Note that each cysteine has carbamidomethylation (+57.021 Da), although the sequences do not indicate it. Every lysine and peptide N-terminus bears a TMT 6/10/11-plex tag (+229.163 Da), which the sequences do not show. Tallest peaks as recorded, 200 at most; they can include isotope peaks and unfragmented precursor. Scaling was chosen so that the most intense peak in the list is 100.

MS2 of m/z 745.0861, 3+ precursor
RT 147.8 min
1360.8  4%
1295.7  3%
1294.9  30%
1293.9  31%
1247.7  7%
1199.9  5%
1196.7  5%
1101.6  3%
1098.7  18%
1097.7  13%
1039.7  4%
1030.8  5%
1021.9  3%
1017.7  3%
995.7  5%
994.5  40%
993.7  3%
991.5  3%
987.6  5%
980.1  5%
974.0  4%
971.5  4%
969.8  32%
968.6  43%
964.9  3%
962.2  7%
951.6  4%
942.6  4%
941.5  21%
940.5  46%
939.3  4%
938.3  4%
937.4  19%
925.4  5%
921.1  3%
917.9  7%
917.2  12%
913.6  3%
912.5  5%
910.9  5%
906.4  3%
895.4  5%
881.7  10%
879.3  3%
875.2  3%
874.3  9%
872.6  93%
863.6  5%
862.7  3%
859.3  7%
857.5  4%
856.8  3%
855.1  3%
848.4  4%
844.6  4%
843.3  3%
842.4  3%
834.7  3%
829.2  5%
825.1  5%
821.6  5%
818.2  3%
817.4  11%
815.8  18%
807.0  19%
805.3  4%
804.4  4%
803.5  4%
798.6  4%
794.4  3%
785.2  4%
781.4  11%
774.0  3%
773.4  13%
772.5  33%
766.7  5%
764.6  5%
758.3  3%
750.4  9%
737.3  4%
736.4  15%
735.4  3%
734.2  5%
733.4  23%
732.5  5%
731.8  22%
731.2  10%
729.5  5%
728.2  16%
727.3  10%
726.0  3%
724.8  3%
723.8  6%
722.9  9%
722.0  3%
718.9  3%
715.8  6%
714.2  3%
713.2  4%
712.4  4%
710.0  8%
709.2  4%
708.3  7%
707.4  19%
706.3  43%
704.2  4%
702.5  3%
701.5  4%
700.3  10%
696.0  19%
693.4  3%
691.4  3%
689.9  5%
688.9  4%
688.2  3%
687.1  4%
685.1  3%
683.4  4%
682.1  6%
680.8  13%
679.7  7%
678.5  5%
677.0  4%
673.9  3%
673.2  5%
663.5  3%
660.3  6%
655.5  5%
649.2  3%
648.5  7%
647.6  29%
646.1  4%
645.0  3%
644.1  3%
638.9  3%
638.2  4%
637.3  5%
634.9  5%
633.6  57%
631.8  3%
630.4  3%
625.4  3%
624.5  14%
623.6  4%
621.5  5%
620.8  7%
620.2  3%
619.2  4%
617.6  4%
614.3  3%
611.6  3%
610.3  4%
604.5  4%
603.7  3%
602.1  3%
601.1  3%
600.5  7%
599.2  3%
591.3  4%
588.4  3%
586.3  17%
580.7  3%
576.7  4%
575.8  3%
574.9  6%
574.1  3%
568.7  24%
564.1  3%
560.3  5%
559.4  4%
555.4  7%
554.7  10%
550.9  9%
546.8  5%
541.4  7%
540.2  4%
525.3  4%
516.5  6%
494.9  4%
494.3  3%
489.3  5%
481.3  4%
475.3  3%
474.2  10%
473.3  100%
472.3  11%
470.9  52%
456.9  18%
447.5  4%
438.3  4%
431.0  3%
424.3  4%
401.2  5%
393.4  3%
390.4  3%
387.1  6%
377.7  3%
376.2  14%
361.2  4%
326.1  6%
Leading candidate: ELSFPHPVEPLLEDLIR, probability 0.99
Precursor error: +0.3 ppm; Explained intensity: 34%; Observed mass: 2232.236 Da; Residues the ladder does not order: E1-L2, P10-D14, L15-R17
Fragment ions: b6^2+ 470.9 | b2 472.3 | b3 559.4 | b8^2+ 568.7 | b9-H2O^2+ 624.5 | b9^2+ 633.6 | y11^2+ 647.6 | b4 706.3 | b4 M+1 707.4 | b5 803.5 | y15-H2O^2+ 872.6 | y15^2+ 881.7 | b14^2+ 917.2 | b6 940.5 | b6 M+1 941.5 | y8 968.6 | y8 M+1 969.8 | y9 1097.7 | y10 1196.7 | y11 1293.9 | y11 M+1 1294.9

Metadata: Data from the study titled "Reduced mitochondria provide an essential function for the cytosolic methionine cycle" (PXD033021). Sample species: Paratrimastix pyriformis. The proteins underwent trypsin digestion. Instrument: Orbitrap Fusion; fragmentation: CID. Fragment masses are of low resolution, good to about 0.5 m/z.